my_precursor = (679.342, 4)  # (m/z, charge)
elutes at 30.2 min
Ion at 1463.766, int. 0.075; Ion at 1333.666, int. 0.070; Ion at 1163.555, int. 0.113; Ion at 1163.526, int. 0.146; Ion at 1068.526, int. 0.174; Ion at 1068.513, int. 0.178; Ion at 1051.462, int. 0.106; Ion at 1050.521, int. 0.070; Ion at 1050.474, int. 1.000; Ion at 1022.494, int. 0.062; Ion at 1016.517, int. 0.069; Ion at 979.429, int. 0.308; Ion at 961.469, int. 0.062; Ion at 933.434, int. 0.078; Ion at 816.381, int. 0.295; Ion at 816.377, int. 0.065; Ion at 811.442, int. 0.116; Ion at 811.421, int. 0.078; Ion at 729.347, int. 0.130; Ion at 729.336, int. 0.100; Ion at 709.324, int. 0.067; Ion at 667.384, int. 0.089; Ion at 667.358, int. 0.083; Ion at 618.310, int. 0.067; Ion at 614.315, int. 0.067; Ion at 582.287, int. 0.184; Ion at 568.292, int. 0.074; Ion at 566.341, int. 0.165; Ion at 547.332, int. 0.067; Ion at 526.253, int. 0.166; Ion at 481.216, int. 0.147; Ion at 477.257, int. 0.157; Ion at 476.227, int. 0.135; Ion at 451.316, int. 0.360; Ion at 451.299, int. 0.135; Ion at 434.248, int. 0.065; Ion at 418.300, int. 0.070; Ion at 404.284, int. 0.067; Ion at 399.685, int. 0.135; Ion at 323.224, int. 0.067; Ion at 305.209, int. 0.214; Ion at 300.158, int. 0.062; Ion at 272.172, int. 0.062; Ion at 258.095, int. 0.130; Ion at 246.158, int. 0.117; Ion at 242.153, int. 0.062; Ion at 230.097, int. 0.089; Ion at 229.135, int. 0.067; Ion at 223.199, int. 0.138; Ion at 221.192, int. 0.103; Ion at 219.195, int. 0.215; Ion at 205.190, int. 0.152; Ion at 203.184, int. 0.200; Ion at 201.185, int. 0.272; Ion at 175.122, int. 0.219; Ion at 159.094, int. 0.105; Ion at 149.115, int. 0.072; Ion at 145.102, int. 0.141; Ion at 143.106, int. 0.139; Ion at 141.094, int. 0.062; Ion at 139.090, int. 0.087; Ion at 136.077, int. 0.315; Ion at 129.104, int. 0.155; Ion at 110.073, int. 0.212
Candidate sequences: {"(+304.21)-GDHDSYALLGELAPC(+57.02)GSTDK(+304.21)": "99%"}
Chemical formula: C102[13C]14H184N30[15N]2O40S; Share of listed intensity explained: 50%; Source protein: VWFD domain-containing protein (MUC2, A0ABI7W5L6); Location: 420-439
Peak assignments: 1050.474 is b7, 451.316 is y1, 136.077 is Imm-Y, 979.429 is b6, 816.381 is b5, 305.209 is tag ion, 110.073 is Imm-H, 582.287 is b8²⁺, 1068.526 is y7, 526.253 is y7-NH3²⁺, 566.341 is y2, 477.257 is b2, 481.216 is b6-H2O²⁺, 399.685 is b5-H2O²⁺, 729.347 is b4, 811.442 is y5, 1163.555 is b8, 667.384 is y3, 1333.666 is b10, 1050.521 is y7-H2O, 614.315 is b3, 618.310 is y9-NH3²⁺

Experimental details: Sampled organism(s): Felis catus. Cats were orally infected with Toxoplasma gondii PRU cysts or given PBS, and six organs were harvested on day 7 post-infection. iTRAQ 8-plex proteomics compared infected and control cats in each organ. Sample conditions: time: 7 days post-infection. Digestion protease: trypsin. Spectra from TripleTOF 5600.